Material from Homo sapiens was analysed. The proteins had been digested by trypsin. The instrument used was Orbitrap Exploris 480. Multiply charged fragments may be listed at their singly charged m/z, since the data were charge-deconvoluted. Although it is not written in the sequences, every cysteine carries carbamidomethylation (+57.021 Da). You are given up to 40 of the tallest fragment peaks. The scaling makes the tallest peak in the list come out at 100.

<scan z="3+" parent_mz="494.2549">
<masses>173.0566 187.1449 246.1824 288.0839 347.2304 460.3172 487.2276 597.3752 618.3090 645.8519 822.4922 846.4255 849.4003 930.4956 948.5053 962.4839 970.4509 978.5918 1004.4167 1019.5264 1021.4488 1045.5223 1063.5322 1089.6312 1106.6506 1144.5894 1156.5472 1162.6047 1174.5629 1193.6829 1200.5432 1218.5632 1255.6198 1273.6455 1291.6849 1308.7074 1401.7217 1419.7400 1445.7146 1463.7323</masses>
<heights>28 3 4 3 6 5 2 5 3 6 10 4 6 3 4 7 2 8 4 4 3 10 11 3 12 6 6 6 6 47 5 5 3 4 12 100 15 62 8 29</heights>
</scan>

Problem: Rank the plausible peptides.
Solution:
1. [+43.0058]-EDSQRPGAHLTVK (prob. 85%)
2. anything else (prob. 15%)

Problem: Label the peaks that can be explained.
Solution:
y12	1308.7074
y11	1193.6829
b1	173.0566
y12-NH3	1291.6849
y10	1106.6506
y8	822.4922
y9	978.5918
y3	347.2304
y12-H2O²⁺	645.8519
y5	597.3752
y4	460.3172
b11-NH3	1218.5632
y2	246.1824
b9-NH3	1004.4167
y10-NH3	1089.6312
b2	288.0839
b9	1021.4488
DSQR internal	487.2276

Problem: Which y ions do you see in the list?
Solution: y2, y3, y4, y5, y8, y9, y10, y11 and y12.